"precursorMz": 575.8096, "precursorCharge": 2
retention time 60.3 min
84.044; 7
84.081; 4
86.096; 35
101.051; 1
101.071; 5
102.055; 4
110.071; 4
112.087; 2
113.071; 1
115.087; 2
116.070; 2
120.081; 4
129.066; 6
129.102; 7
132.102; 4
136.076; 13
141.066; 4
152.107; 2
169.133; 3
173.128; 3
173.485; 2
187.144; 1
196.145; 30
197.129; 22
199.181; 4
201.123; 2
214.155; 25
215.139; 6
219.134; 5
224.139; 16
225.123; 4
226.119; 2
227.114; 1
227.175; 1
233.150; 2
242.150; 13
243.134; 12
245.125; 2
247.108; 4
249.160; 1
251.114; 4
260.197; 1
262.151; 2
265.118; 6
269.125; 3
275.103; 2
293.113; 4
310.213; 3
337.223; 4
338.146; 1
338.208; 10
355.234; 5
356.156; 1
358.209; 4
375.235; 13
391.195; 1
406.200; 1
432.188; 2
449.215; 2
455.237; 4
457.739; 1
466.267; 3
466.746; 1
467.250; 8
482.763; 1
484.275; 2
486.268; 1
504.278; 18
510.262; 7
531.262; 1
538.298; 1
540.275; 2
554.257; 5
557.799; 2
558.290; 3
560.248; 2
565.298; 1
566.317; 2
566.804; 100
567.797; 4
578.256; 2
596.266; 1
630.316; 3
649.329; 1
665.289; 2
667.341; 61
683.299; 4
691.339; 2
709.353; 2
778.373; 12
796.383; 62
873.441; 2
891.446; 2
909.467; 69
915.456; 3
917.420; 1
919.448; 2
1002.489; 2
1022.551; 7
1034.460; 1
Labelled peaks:
Imm-E-H2O: 84.044
Imm-L/I: 86.096
a1: 101.071
Imm-E: 102.055
Imm-R-NH3: 112.087
y1: 132.102
Imm-Y: 136.076
LL-CO internal: 199.181
y2-H2O: 201.123
a2: 214.155
LE-CO internal: 215.139
y2: 219.134
b2-H2O: 224.139
b2-NH3: 225.123
LL internal: 227.175
b2: 242.150
LE internal: 243.134
EY-CO internal: 265.118
EY-H2O internal: 275.103
EY internal: 293.113
b3-H2O: 337.223
b3-NH3: 338.208
b3: 355.234
y3-NH3: 358.209
y3: 375.235
LEY internal: 406.200
YER internal: 449.215
y7++: 455.237
b7-H2O++: 457.739
b4-H2O: 466.267
b7++: 466.746
b4-NH3: 467.250
b4: 484.275
y4-H2O: 486.268
y4: 504.278
b8++: 510.262
parent-H2O++: 566.804
EYER internal: 578.256
b5-NH3: 630.316
y5-H2O: 649.329
y5: 667.341
y6-H2O: 778.373
y6: 796.383
y7: 909.467
b7-NH3: 915.456
b8-NH3: 1002.489
y8: 1022.551
Top hit: QLLEYERSL
Reliability: confident
Also possible: -
Modifications: none; Molecular formula: C51H83N13O17; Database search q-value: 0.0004; Residues whose order the peaks leave open: none

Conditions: Origin (species): Homo sapiens. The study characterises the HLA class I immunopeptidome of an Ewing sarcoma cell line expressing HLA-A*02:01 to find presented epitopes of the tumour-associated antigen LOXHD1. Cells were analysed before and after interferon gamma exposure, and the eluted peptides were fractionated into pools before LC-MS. Conditions of this sample: run type: fraction series; strain: SK-N-MC expressing HLA-A*02:01; material: cells; health: Ewing sarcoma; treatment: interferon gamma; dose: 100 IU/mL; time: 24 h; extract: HLA class I peptides (bb7.2 immunoprecipitation); fraction: 10. Protease treatment was omitted before the peptides were measured. Spectra from Orbitrap Fusion, fragmentation method HCD.